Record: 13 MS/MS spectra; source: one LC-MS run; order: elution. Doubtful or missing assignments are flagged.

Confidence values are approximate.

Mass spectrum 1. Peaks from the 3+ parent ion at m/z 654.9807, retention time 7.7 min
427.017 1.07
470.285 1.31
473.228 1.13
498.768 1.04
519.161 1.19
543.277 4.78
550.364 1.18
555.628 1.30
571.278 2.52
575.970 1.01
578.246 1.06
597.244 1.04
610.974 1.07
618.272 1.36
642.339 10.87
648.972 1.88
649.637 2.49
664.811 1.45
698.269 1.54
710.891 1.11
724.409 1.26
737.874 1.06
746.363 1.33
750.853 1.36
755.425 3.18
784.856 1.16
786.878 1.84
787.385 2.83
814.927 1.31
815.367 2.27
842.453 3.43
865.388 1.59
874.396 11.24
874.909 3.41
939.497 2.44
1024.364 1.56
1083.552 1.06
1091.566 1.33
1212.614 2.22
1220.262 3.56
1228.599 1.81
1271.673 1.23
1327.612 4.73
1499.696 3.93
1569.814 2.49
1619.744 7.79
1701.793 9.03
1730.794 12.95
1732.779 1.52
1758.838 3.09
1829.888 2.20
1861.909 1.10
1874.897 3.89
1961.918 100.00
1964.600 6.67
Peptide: SKQEYDESGPSIVHRKC, probability 0.99
Theoretical neutral mass: 1961.9265 Da; Precursor mass error: -3.2 ppm; Backbone bonds with an ion: 12 of 16
Peak labels: y15-17 at 1730.794, y15^2+ at 874.396, y5 at 642.339, y14 at 1619.744, y4 at 543.277, y12 at 1327.612, y7 at 842.453, y6 at 755.425, y8 at 939.497, y11 at 1212.614, p-18^3+ at 648.972, y15-18^2+ at 865.388, b5-18 at 618.272, b4 at 473.228, y10 at 1083.552, y9^2+ at 498.768

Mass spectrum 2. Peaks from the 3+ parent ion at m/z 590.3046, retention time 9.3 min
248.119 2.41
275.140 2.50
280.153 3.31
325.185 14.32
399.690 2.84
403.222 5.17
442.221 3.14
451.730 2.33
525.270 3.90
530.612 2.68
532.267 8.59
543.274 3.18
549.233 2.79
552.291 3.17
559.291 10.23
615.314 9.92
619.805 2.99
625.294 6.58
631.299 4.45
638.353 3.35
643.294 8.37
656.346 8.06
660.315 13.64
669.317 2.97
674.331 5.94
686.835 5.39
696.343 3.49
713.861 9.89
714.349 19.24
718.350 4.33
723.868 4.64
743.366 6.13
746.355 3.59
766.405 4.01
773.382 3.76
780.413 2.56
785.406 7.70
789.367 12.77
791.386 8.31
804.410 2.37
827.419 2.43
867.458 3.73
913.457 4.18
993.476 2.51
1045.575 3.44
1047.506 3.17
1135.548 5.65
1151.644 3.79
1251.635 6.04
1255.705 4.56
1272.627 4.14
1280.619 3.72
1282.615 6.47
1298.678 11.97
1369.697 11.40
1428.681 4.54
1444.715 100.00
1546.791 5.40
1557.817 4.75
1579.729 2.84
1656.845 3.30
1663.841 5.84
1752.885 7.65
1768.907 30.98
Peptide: NPLPSKETIEQEKQAG, probability 0.99
Theoretical neutral mass: 1767.9003 Da; Precursor mass error: -4.7 ppm; Backbone bonds with an ion: 11 of 15; Protein's organism: Mus musculus
Peak labels: y13 at 1444.715, p at 1768.907, y13-17^2+ at 714.349, b3 at 325.185, y6 at 660.315, y7 at 789.367, y13-18^2+ at 713.861, y5 at 532.267, y6-17 at 643.294, y12^2+ at 674.331, y4 at 403.222, y14 at 1557.817, b7 at 766.405, b8 at 867.458, internal PSKET at 543.274, y15^3+ at 552.291, y3 at 275.140, y8^2+ at 451.730

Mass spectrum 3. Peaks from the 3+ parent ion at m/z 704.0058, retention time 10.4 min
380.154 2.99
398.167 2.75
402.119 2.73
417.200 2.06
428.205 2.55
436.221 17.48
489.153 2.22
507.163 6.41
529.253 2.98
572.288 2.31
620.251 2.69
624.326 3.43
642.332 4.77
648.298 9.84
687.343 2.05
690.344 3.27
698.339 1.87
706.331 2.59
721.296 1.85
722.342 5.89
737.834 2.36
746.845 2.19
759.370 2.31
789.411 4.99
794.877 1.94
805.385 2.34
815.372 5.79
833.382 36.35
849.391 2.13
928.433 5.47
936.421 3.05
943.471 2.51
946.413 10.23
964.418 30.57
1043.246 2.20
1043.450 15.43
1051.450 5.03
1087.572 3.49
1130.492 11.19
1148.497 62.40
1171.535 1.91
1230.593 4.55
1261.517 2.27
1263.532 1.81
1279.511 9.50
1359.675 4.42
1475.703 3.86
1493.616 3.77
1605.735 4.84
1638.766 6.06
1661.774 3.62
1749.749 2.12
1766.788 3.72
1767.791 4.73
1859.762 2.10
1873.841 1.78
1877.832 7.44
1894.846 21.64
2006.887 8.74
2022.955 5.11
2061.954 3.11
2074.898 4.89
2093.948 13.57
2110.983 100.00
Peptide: SKQEYDESGPSIVHRKCF, probability 0.90
Theoretical neutral mass: 2108.9949 Da; Precursor mass error: +0.3 ppm; Backbone bonds with an ion: 6 of 17
Peak labels: y16 at 1894.846, y16-17 at 1877.832, y17 at 2022.955, y6 at 789.411, y15 M+1 at 1767.791, y12 at 1359.675, y15 at 1766.788, y5 at 690.344, y3-17 at 380.154, y15-17 at 1749.749

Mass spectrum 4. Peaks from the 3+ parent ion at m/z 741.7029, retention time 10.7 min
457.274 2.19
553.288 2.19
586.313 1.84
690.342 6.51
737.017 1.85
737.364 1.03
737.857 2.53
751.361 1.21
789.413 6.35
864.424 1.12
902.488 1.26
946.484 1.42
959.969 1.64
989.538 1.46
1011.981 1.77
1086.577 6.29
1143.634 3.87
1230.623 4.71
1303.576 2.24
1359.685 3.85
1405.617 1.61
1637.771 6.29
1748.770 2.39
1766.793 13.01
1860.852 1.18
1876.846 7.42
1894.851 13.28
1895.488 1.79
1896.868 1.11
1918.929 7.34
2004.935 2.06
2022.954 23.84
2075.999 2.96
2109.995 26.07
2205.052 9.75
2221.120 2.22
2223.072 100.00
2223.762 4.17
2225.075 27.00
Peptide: ISKQEYDESGPSIVHRKCF, probability 0.99
Theoretical neutral mass: 2222.0790 Da; Precursor mass error: +3.5 ppm; Backbone bonds with an ion: 14 of 18
Peak labels: p at 2223.072, y18 at 2109.995, y17 at 2022.954, y16 at 1894.851, y15 at 1766.793, y16-18 at 1876.846, y5 at 690.342, y6 at 789.413, y14 at 1637.771, y9 at 1086.577, y11 at 1230.623, y12 at 1359.685, y13^2+ at 737.857, y15-18 at 1748.770, b12-18 at 1303.576, b4 at 457.274, y4 at 553.288, y17-18 at 2004.935, b5 at 586.313, y17^2+ at 1011.981, y8 at 989.538, y7 at 902.488, b7 at 864.424

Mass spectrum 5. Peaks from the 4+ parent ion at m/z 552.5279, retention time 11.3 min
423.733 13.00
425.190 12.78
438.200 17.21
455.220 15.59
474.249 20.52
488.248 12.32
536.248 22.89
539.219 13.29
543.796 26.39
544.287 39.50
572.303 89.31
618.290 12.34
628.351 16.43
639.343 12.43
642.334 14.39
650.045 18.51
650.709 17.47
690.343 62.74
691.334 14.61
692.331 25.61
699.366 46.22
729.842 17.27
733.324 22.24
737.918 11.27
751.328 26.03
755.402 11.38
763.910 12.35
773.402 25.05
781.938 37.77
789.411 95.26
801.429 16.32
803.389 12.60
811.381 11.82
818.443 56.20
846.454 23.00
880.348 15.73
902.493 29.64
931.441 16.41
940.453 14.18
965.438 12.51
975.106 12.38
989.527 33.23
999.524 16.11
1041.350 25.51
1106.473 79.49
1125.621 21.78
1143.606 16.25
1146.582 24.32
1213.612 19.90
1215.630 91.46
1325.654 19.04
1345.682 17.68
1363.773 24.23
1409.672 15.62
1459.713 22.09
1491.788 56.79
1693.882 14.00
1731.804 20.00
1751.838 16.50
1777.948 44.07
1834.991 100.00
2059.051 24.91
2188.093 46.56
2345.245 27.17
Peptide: ISKQEYDEAGPSIVHRKCF, probability 0.90
Theoretical neutral mass: 2206.0841 Da; Precursor mass error: -0.7 ppm; Backbone bonds with an ion: 7 of 18
Peak labels: y6 at 789.411, y10^2+ at 572.303, y5 at 690.343, y8 at 989.527, y7 at 902.493, y9^2+ at 543.796, y12-18 at 1325.654, y10 at 1143.606, y14^2+ at 811.381

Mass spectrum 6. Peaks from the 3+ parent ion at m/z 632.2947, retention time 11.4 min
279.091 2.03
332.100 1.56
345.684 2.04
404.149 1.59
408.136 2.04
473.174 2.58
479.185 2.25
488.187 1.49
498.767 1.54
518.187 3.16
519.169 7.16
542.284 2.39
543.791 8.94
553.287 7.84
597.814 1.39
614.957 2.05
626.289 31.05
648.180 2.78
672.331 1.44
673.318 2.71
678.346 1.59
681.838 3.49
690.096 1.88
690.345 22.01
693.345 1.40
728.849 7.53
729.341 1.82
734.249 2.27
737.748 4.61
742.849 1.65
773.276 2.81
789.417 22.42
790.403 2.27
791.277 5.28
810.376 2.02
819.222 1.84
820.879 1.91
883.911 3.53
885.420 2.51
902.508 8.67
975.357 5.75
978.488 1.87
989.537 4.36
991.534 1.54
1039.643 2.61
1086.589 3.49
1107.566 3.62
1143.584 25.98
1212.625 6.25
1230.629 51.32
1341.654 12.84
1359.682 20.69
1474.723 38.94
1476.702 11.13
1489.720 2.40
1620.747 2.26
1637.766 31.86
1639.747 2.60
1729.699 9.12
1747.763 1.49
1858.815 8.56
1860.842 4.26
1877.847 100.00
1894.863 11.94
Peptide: QEYDESGPSIVHRKCF, probability 0.99
Theoretical neutral mass: 1893.8679 Da; Precursor mass error: -3.0 ppm; Backbone bonds with an ion: 11 of 15
Peak labels: y11 at 1230.629, y13 at 1474.723, y14 at 1637.766, p-18^3+ at 626.289, y6 at 789.417, y5 at 690.345, y12 at 1359.682, y12-18 at 1341.654, p at 1894.863, y9^2+ at 543.791, y7 at 902.508, y4 at 553.287, y13-18^2+ at 728.849, b4-17 at 519.169, y11-18 at 1212.625, b9-18 at 975.357, b7-18 at 791.277, y8 at 989.537, y15^2+ at 883.911, y9 at 1086.589, b4-18 at 518.187, y5-17 at 673.318, b6-18 at 734.249, y14-17 at 1620.747, y5^2+ at 345.684, y14-18^2+ at 810.376, y13-17^2+ at 729.341, b3-17 at 404.149

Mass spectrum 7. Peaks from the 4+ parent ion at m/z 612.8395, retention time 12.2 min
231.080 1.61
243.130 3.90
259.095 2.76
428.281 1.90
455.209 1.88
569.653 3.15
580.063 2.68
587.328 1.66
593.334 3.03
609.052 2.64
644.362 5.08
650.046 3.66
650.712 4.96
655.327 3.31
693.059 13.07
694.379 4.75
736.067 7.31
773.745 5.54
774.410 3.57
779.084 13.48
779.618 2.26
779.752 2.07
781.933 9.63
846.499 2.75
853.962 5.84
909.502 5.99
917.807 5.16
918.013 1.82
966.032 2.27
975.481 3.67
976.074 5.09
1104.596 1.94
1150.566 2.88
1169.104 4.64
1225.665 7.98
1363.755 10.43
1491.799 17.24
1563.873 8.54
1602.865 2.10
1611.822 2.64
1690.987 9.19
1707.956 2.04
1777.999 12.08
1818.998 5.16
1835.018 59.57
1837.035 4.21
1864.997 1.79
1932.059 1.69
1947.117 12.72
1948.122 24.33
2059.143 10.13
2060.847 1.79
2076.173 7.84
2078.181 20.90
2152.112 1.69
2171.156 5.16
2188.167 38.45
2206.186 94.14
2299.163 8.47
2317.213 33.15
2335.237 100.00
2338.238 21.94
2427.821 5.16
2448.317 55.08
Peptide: IEEELGSKAKFAGRSFRNPLAK, probability 0.90
Theoretical neutral mass: 2447.3285 Da; Precursor mass error: +0.2 ppm; Backbone bonds with an ion: 10 of 21; Protein's organism: Mus musculus
Peak labels: y21 at 2335.237, y20 at 2206.186, y17 at 1835.018, p at 2448.317, y20-18 at 2188.167, y21-18 at 2317.213, y18 at 1948.122, y21^3+ at 779.084, y19^3+ at 693.059, y16 at 1777.999, y12 at 1363.755, y19-18 at 2059.143, y14^2+ at 781.933, y15 at 1690.987, y20^3+ at 736.067, y17-17^2+ at 909.502, b2 at 243.130, y18^3+ at 650.046, y16^3+ at 593.334, y18-17^2+ at 966.032, y4 at 428.281, y17^2+ at 918.013

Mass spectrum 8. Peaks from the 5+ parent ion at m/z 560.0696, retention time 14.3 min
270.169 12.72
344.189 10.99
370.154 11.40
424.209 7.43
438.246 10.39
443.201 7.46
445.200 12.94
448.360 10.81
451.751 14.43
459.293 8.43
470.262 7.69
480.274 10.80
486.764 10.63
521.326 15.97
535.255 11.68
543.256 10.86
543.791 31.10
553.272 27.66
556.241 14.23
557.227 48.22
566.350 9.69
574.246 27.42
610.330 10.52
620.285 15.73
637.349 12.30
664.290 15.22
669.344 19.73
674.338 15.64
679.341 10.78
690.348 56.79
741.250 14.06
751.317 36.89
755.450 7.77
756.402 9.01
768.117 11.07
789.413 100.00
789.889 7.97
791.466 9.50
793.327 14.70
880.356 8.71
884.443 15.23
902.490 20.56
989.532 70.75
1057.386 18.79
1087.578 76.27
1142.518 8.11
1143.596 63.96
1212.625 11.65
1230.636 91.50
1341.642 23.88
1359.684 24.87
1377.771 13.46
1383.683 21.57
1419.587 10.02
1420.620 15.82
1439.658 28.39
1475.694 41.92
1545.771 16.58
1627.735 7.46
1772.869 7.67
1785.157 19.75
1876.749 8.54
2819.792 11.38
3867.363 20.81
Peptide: QQMWISKQEYDESGPSIVHRKCF, probability 0.90
Theoretical neutral mass: 2795.3160 Da; Precursor mass error: -1.5 ppm; Backbone bonds with an ion: 9 of 22
Peak labels: y6 at 789.413, y11 at 1230.636, y8 at 989.532, y10 at 1143.596, y5 at 690.348, b4-17 at 557.227, y9^2+ at 543.791, b4 at 574.246, y12 at 1359.684, y12-18 at 1341.642, y7 at 902.490, internal VHRK at 521.326, b11-17 at 1420.620, b7-18 at 884.443, y7^2+ at 451.751, b4-18 at 556.241, y11-18 at 1212.625, b3-18 at 370.154, internal SKQ at 344.189, y8-17^2+ at 486.764, b9-17 at 1142.518

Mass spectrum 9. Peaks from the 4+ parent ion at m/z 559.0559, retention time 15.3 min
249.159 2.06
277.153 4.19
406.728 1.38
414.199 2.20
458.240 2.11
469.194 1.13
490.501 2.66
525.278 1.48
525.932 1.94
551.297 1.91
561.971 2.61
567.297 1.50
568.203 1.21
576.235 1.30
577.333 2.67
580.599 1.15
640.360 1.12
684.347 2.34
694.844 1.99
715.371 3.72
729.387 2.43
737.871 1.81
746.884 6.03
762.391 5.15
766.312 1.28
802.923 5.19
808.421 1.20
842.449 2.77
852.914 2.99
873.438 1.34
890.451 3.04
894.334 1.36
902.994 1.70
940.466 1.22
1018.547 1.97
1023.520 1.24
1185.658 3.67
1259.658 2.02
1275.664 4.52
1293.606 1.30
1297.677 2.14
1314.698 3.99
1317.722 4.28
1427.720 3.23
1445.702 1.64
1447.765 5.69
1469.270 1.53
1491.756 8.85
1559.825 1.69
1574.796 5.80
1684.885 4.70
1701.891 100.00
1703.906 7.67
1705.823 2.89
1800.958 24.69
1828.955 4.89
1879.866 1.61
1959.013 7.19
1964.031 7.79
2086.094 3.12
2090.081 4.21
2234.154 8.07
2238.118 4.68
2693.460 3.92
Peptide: GVIYVPLTDKEKQWSRWK, probability 0.90
Theoretical neutral mass: 2232.2055 Da; Precursor mass error: -4.9 ppm; Backbone bonds with an ion: 8 of 17; Protein's organism: Mus musculus
Peak labels: y13 at 1701.891, y14 at 1800.958, y11 at 1491.756, y15 at 1964.031, y12^2+ at 802.923, y5 at 762.391, internal IY at 277.153, y6 at 890.451, y13-18^2+ at 842.449, internal PLTDKE at 684.347, internal IY-28 at 249.159, y7 at 1018.547, y11-17^2+ at 737.871

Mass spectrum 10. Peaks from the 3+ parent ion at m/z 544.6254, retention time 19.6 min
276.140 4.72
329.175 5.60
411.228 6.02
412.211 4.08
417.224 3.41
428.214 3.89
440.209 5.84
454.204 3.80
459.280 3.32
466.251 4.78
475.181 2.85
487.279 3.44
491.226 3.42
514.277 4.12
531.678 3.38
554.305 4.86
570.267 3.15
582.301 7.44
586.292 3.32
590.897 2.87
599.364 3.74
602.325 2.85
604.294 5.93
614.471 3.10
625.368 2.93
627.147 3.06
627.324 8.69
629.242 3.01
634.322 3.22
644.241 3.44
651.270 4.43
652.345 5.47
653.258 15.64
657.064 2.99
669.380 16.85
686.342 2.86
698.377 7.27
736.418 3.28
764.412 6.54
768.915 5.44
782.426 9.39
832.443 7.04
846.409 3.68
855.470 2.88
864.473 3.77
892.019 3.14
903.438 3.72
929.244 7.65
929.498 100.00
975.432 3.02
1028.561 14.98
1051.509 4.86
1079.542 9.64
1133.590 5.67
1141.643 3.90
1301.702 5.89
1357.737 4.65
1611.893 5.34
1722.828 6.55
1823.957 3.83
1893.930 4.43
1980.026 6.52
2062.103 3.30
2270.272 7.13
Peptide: FQTNLVPYPRIHF, probability 0.90
Theoretical neutral mass: 1630.8620 Da; Precursor mass error: -4.7 ppm; Backbone bonds with an ion: 5 of 12
Peak labels: y7 at 929.498, y5 at 669.380, y8 at 1028.561, b7-18 at 782.426, y6 at 832.443, internal PYPRIH at 764.412, y5-17 at 652.345, internal PYPR at 514.277, y9 at 1141.643, b4 at 491.226, internal YPR at 417.224, b5-18 at 586.292, b6-17 at 686.342

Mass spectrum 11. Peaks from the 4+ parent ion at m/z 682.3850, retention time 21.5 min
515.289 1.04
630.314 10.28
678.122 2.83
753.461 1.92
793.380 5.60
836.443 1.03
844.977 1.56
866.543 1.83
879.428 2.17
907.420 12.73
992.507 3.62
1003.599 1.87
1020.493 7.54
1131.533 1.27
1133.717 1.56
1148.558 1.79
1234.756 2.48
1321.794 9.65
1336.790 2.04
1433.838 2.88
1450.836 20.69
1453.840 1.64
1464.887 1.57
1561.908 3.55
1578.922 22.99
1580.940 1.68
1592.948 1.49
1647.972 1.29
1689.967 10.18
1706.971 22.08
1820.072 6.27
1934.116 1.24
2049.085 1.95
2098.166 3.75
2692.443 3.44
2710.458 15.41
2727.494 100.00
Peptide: GRTLSDYNIQKESTLHLVLRLRGG, probability 0.90
Theoretical neutral mass: 2725.4987 Da; Precursor mass error: +4.5 ppm; Backbone bonds with an ion: 10 of 23
Peak labels: y14 at 1578.922, y15 at 1706.971, y13 at 1450.836, b8 at 907.420, b6 at 630.314, y15-17 at 1689.967, y12 at 1321.794, b9 at 1020.493, y16 at 1820.072, b7 at 793.380, a9 at 992.507, y14-17 at 1561.908, p-17^4+ at 678.122, y11 at 1234.756, a8 at 879.428, y7-17 at 753.461, y9-17 at 1003.599, y8-17 at 866.543, b10 at 1148.558, y10 at 1133.717, b10-17 at 1131.533, y17 at 1934.116, b5 at 515.289

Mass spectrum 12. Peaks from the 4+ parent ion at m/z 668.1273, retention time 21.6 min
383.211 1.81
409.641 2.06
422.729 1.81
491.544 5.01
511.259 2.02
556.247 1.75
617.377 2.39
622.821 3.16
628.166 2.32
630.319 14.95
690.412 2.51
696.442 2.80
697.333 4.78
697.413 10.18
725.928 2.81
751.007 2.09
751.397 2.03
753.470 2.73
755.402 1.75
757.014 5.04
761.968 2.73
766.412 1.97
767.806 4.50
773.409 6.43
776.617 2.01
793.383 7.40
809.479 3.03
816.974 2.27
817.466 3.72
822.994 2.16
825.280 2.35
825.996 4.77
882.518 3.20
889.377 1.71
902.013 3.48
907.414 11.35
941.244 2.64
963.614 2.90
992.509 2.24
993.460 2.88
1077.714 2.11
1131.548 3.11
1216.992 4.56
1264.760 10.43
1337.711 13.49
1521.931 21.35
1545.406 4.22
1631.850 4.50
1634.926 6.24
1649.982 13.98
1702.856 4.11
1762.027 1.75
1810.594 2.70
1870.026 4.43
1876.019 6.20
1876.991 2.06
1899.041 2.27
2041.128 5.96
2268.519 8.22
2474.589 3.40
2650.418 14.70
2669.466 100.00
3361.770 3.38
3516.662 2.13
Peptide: GRTLSDYNIQKESTLHLVLRLRG, probability 0.90
Theoretical neutral mass: 2668.4773 Da; Precursor mass error: +1.1 ppm; Backbone bonds with an ion: 8 of 22
Peak labels: p at 2669.466, y13 at 1521.931, b6 at 630.319, y14 at 1649.982, b8 at 907.414, y11 at 1264.760, y12^2+ at 697.413, b7 at 793.383, b10-17 at 1131.548, y8 at 963.614, y6-17 at 696.442, y14-17^2+ at 816.974

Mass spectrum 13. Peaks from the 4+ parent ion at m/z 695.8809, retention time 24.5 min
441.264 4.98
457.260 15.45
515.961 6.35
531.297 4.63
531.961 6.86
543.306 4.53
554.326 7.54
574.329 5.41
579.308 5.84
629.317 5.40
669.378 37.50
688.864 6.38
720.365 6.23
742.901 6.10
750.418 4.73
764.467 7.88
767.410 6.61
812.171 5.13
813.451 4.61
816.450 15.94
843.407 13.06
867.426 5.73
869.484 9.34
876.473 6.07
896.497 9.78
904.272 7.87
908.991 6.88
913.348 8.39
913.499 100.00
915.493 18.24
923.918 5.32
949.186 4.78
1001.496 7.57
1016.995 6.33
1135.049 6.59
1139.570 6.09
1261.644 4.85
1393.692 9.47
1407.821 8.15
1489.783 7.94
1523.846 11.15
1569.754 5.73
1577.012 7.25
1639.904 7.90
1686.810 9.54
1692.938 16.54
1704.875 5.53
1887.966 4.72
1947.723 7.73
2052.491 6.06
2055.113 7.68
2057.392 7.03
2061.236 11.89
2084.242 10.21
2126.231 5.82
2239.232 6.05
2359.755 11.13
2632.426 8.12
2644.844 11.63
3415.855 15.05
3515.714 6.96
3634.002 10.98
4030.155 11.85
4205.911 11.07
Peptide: FPGQLNADLRKLAVNMVPFPRLHF, probability 0.60
Peak labels: y7 at 913.499, y5 at 669.378, y6 at 816.450, y7^2+ at 457.260, b8 at 843.407, b14 at 1523.846, b16-17^2+ at 876.473

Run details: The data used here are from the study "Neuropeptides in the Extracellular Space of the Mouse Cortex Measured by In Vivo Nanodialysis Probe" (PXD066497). Sample organism: Mus musculus. Neuropeptides in the extracellular space of mouse primary somatosensory cortex were sampled in vivo with a membrane-free silicon nanodialysis probe and analysed by LC-MS (DDA-PASEF discovery, PRM-PASEF targeted). Somatosensory cortex tissue extracts were analysed by DDA to build a spectral library and to compare peptides with local mRNA expression. Keep in mind that nobody digested this sample with a protease before measuring it. Instrument = timsTOF Pro.